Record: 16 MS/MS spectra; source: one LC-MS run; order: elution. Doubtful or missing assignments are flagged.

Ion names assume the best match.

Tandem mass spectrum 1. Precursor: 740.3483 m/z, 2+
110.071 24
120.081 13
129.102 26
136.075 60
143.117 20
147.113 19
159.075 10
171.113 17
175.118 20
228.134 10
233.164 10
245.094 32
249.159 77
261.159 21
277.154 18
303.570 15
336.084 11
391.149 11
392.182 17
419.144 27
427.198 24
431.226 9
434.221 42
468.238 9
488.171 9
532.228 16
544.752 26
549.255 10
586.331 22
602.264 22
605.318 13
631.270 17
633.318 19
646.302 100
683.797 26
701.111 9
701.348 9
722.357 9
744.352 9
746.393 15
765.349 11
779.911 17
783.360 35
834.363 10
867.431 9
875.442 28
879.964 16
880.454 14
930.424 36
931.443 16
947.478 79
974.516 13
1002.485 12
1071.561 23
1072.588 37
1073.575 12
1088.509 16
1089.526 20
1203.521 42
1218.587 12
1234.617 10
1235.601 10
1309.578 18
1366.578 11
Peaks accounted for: 147.113 y1; 434.221 y4; 549.255 y5; 646.302 y6; 783.360 y7; 930.424 y8; 1088.509 y10; 544.752 y10^2; 1203.521 y11; 602.264 y11^2; 1366.578 y12; 683.797 y12^2; 277.154 b2; 392.182 b3; 834.363 b7; 931.443 b8; 129.102 y1-H2O; 532.228 y5-NH3; 765.349 y7-H2O; 249.159 a2; 159.075 internal SA; 110.071 H immonium; 120.081 F immonium; 136.075 Y immonium
ID: IYDSAFHPDTGEK
Chance of being right: 0.90
Close rivals: none
Calculated mass: 1478.6678 Da

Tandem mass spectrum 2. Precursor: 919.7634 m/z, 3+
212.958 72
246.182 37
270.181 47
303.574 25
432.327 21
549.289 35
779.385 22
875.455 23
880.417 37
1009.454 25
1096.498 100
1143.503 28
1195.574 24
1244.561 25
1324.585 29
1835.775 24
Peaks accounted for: 246.182 y2; 549.289 y5; 779.385 y7; 880.417 y8; 1009.454 y9; 1096.498 y10; 1195.574 y11; 1324.585 y12; 1143.503 y22^2; 270.181 b3
ID: GLVAEDSGGDSKDLSEVSETTESTDVK via the M+2 peak
Chance of being right: 0.90
Close rivals: none
Calculated mass: 2754.2567 Da

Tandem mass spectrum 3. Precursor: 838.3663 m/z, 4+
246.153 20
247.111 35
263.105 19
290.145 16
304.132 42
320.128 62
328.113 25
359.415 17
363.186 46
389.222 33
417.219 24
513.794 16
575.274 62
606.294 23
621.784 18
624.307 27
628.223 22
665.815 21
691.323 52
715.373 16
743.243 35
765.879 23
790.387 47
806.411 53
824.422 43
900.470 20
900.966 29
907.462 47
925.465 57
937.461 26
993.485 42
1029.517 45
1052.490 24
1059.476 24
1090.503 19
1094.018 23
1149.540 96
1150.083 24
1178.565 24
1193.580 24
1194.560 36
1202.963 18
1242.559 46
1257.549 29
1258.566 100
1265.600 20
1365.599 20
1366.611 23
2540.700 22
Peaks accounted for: 363.186 y3; 691.323 y6; 790.387 y7; 937.461 y8; 1052.490 y9; 1149.540 y10; 575.274 y10^2; 1365.599 y12; 624.307 b7; 824.422 b9; 925.465 b10; 1366.611 b15; 606.294 b7-H2O; 806.411 b9-H2O; 907.462 b10-H2O; 328.113 internal PDD
ID: ASAGHTVSITPDDGGADDWETDPDFVNDVSEK via the M+3 peak
Chance of being right: 0.90
Close rivals: none
Calculated mass: 3346.4386 Da

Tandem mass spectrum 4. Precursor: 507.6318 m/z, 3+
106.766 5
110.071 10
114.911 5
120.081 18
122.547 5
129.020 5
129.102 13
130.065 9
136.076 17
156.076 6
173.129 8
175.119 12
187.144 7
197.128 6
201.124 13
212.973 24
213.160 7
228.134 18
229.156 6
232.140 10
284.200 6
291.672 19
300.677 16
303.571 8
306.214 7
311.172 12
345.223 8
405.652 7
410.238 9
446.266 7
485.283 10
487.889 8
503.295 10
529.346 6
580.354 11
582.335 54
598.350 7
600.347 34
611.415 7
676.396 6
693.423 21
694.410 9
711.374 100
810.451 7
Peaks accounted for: 175.119 y1; 232.140 y2; 345.223 y3; 485.283 y5; 582.335 y6; 291.672 y6^2; 711.374 y7; 810.451 y8; 228.134 b2; 598.350 b6; 311.172 b3-H2O; 410.238 b4-H2O; 693.423 b7-H2O; 694.410 b7-NH3; 173.129 internal TV-CO; 197.128 internal T[-18.0106]L; 201.124 internal TV; 213.160 internal VL
ID: VQTVLGLVEPGT[-18.0106]LGR
Chance of being right: 0.45
Close rivals: VQTVLGLVE[-18.0106]PGTLGR - 0.30; none of these - 0.25

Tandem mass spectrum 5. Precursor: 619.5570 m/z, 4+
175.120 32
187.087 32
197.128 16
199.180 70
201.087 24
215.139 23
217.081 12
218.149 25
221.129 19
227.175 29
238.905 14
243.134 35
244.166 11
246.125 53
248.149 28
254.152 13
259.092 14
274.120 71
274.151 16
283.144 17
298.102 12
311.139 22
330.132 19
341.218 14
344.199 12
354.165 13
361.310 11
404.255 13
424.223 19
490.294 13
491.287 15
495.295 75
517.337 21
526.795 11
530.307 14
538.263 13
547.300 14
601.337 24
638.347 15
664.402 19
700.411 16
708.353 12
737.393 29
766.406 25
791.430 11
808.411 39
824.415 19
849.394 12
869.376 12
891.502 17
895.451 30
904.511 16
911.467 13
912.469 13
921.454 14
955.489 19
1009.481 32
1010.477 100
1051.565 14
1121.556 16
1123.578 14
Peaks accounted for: 244.166 y2; 341.218 y3; 495.295 y5; 248.149 y5^2; 737.393 y9; 824.415 y10; 911.467 y11; 921.454 b8; 1121.556 b10; 298.102 b3-H2O; 912.469 y11 iso1
ID: ADEHILELEAEELASSGGGAPGPPK via the M+1 peak
Chance of being right: 0.90
Close rivals: none
Calculated mass: 2473.1973 Da

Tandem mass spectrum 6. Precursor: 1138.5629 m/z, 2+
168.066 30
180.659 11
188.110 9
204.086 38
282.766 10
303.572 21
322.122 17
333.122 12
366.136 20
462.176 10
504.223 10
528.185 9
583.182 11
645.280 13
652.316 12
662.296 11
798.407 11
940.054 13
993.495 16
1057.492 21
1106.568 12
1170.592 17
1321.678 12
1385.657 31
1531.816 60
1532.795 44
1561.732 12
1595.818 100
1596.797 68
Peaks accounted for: 1057.492 y9; 1170.592 y10; 1385.657 y12; 1595.818 y14; 798.407 y14^2; 322.122 b2; 993.495 y9-CH4SO; 1321.678 y12-CH4SO; 1531.816 y14-CH4SO; 462.176 b4-H2O; 662.296 b6-H2O; 1561.732 b15-NH3; 333.122 internal C[+71.0371]GT
ID: FC[+71.0371]GTSLPISQLSSGEVM[+15.9949]YLR via the M+1 peak
Chance of being right: 0.90
Close rivals: none
Calculated mass: 2274.1024 Da

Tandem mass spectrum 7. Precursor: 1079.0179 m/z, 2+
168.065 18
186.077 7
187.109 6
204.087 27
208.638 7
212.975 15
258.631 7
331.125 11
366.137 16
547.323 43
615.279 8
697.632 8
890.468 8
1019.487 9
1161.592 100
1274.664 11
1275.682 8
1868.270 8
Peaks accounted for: 547.323 y5; 1161.592 y10; 1274.664 y11; 187.109 b2; 331.125 internal SDQ; 615.279 internal PC[+71.0371]TLE
ID: SVSDQDSYIPC[+71.0371]TLEPVFGK via the M+1 peak
Chance of being right: 0.60
Close rivals: none of these - 0.40

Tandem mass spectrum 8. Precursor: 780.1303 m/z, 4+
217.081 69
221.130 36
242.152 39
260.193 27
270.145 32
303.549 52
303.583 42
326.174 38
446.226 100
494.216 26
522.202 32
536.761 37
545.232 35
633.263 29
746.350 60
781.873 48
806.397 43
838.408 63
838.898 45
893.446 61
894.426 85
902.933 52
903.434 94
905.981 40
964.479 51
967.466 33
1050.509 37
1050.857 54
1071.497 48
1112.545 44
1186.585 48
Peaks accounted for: 446.226 y4; 781.873 y14^2; 838.408 y15^2; 902.933 y16^2; 633.263 b5; 746.350 b6; 1071.497 b9; 894.426 y16-NH3^2; 326.174 internal PVE; 903.434 y16^2 iso1
ID: C[+71.0371]SENKLPVELQELSGLSHQYWSAPSDK via the M+1 peak
Chance of being right: 0.80
Close rivals: C[+71.0371]SENKLPVELQ[+0.9840]ELSGLSHQYWSAPSDK - 0.05

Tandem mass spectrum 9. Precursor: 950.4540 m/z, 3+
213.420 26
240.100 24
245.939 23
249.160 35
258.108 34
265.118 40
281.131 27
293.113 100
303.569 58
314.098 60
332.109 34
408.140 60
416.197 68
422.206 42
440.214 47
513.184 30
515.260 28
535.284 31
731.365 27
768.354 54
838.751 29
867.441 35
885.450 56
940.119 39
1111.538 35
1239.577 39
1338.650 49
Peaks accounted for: 513.184 y4; 1239.577 y21^2; 258.108 b2; 885.450 b7; 332.109 y3-H2O; 240.100 b2-H2O; 867.441 b7-H2O; 408.140 internal YED; 416.197 internal QIC[+71.0371]; 440.214 internal PVNE
ID: EQIC[+71.0371]LQVPVNENDVKVDEVLYEDS via the M+1 peak
Chance of being right: 0.30
Close rivals: EQIC[+71.0371]LQVPVNEN[+0.9840]DVKVDEVLYEDS - 0.15; EQIC[+71.0371]LQVPVN[+0.9840]ENDVKVDEVLYEDS - 0.15; none of these - 0.40

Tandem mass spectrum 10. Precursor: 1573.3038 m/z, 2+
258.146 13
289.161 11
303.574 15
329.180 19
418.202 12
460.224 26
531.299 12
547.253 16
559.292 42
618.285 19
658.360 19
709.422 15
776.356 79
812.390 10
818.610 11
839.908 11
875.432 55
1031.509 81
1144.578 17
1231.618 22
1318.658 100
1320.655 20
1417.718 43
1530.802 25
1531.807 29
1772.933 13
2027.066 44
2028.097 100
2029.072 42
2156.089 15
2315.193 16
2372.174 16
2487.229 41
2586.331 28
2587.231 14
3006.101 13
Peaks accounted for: 289.161 y2; 418.202 y3; 547.253 y4; 618.285 y5; 776.356 y7; 875.432 y8; 1031.509 y10; 1144.578 y11; 1231.618 y12; 1318.658 y13; 1417.718 y14; 1530.802 y15; 2027.066 y20; 2156.089 y21; 258.146 b3; 329.180 b4; 460.224 b5; 559.292 b6; 658.360 b7; 812.390 b9-H2O; 531.299 a6; 1531.807 y15 iso1
ID: SGLAMVVN[+0.9840]GSAEPSAQLLVSSIGVVGTAEENR via the M+2 peak
Chance of being right: 0.60
Close rivals: SGLAMVVNGSAEPSAQLLVSSIGVVGTAEENR via the M+3 peak - 0.25; none of these - 0.15

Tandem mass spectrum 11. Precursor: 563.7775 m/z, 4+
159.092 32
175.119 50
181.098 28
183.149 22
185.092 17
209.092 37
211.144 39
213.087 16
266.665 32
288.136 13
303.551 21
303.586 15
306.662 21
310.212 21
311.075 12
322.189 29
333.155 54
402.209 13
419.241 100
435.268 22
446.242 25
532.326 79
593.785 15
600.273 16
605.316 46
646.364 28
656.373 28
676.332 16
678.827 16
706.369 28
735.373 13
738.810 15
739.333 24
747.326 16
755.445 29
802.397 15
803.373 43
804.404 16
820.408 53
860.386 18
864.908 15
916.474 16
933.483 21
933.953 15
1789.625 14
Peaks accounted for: 175.119 y1; 322.189 y2; 435.268 y3; 532.326 y4; 266.665 y4^2; 646.364 y5; 593.785 y9^2; 678.827 y11^2; 735.373 y12^2; 209.092 b2-H2O; 446.242 internal GLFQ
ID: EPSPDSGLLGLFQDQNPLFR with a sodium ion in place of a proton (+21.982 Da); the site is not settled
Chance of being right: 0.40
Close rivals: none of these - 0.60

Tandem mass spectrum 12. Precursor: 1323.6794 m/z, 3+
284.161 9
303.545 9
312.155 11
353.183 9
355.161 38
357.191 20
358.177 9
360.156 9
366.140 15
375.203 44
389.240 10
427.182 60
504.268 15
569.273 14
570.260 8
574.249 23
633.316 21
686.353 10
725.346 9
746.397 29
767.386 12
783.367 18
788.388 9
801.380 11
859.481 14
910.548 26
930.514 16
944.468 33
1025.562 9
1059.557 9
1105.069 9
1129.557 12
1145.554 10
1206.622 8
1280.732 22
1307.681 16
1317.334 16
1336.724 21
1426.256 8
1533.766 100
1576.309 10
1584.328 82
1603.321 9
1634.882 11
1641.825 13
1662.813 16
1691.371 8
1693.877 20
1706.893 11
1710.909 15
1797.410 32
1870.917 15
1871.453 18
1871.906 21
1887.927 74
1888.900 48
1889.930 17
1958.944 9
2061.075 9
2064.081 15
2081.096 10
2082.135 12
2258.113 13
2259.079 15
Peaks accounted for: 389.240 y3; 504.268 y4; 633.316 y5; 746.397 y6; 859.481 y7; 930.514 y8; 1059.557 y9; 1206.622 y10; 1307.681 y11; 1533.766 y13; 767.386 y13^2; 1662.813 y14; 1887.927 y16; 944.468 y16^2; 1958.944 y17; 2258.113 y20; 1129.557 y20^2; 1584.328 y28^2; 1641.825 y29^2; 1691.371 y30^2; 1797.410 y32^2; 375.203 b3; 686.353 b6; 801.380 b7; 1710.909 b15; 2081.096 b19; 357.191 b3-H2O; 358.177 b3-NH3; 569.273 b5-H2O; 570.260 b5-NH3; 783.367 b7-H2O; 1693.877 b15-NH3; 2064.081 b19-NH3; 1603.321 b29-NH3^2; 1317.334 prec-H2O^3; 312.155 internal PDV; 355.161 internal PQE; 360.156 internal FPD; 427.182 internal PDVD
ID: QVFPDVDPGYLRPLIPTTAPQEPETFEAIIEDIEK via the M+1 peak
Chance of being right: 0.99
Close rivals: none
Calculated mass: 3967.0143 Da

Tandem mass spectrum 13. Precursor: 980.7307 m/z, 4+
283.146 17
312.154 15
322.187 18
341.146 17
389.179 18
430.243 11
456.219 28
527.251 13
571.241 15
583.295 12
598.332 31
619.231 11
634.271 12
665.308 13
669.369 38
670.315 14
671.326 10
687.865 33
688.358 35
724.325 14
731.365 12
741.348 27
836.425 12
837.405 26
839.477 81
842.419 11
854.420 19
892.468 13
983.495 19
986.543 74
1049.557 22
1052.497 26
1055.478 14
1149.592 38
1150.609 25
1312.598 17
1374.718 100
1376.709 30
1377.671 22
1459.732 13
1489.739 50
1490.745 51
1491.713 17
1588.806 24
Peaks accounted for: 322.187 y2; 598.332 y4; 669.369 y5; 839.477 y7; 986.543 y8; 1149.592 y9; 1374.718 y11; 687.865 y11^2; 1489.739 y12; 1588.806 y13; 456.219 b4; 571.241 b5; 670.315 b6; 741.348 b7; 854.420 b8; 724.325 b7-NH3; 836.425 b8-H2O; 837.405 b8-NH3; 1052.497 b10-H2O; 312.154 internal VDP; 341.146 internal DPQ; 389.179 internal PQY; 1490.745 y12 iso1
ID: NNNIDVAIESIENMLTSENQTVDPQYFGLAYLFR via the M+1 peak
Chance of being right: 0.80
Close rivals: none of these - 0.20

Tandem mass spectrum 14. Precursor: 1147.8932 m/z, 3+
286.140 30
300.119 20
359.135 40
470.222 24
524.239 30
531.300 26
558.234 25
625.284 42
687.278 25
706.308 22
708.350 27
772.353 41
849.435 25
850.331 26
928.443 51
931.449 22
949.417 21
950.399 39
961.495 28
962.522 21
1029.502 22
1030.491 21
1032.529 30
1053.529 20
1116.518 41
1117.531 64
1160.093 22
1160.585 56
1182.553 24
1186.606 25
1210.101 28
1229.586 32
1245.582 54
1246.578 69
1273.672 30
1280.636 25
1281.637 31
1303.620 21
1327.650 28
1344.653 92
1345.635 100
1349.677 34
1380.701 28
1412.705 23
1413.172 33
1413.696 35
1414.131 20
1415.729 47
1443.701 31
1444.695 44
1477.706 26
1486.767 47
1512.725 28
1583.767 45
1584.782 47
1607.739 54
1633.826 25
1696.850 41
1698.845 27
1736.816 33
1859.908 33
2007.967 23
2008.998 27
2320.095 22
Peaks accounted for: 849.435 y7; 962.522 y8; 1186.606 y10; 1349.677 y11; 1512.725 y12; 1583.767 y13; 1696.850 y14; 1859.908 y15; 1160.093 y20^2; 1412.705 y25^2; 286.140 b3; 470.222 b5-H2O; 1344.653 b15-H2O; 1160.585 y20^2 iso1; 1584.782 y13 iso1
ID: AVDTTGAGDSFVGALAFYLAYYSHLSLEEMLK via the M+2 peak
Chance of being right: 0.90
Close rivals: none
Calculated mass: 3438.6694 Da

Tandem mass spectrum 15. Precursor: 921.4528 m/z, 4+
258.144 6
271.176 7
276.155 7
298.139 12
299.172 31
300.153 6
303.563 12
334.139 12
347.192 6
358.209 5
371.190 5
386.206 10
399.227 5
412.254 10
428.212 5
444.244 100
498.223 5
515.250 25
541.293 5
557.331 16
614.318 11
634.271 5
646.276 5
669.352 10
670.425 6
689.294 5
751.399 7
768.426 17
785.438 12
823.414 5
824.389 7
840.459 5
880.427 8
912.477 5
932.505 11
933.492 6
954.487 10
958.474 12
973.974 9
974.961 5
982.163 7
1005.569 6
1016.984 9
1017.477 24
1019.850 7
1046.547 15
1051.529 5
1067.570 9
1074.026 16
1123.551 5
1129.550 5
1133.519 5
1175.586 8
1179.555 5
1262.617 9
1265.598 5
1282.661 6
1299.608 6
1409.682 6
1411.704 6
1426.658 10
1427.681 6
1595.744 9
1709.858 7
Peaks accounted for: 276.155 y2; 347.192 y3; 444.244 y4; 557.331 y5; 670.425 y6; 785.438 y7; 932.505 y8; 1046.547 y9; 1175.586 y10; 1262.617 y11; 1409.682 y12; 1595.744 y14; 299.172 b3; 412.254 b4; 541.293 b5; 669.352 b6; 768.426 b7; 954.487 b9; 1067.570 b10; 1426.658 b13; 258.144 y2-H2O; 751.399 b7-NH3; 271.176 a3; 298.139 internal PAE; 300.153 internal ADL; 334.139 internal FAD; 371.190 internal IEQ; 428.212 internal EQVA
ID: NALIEQVADLDDEFADLVLGEFSENFDLLPAEK via the M+3 peak
Chance of being right: 0.99
Close rivals: none
Calculated mass: 3678.7829 Da

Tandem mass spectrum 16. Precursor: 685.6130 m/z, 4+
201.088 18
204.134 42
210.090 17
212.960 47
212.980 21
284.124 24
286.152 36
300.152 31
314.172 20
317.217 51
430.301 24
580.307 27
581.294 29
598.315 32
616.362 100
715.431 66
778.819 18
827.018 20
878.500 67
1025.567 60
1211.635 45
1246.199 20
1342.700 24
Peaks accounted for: 204.134 y2; 317.217 y3; 430.301 y4; 616.362 y6; 715.431 y7; 878.500 y8; 1025.567 y9; 1211.635 y10; 1342.700 y11; 201.088 b2; 314.172 b3; 598.315 b6; 580.307 b6-H2O; 581.294 b6-NH3; 286.152 internal VW
ID: EALLNGLVATEVWMWFYVGEIIGK via the M+1 peak
Chance of being right: 0.99
Close rivals: none
Calculated mass: 2737.4189 Da

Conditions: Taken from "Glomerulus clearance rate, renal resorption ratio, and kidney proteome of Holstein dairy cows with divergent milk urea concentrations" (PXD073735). The biological material was derived from Bos taurus. Conditions of this sample: strain: German Holstein; material: kidney cortex and medulla; medium: total mixed ration, 15% crude protein. Digestion was done with trypsin. Which instrument? Q Exactive HF.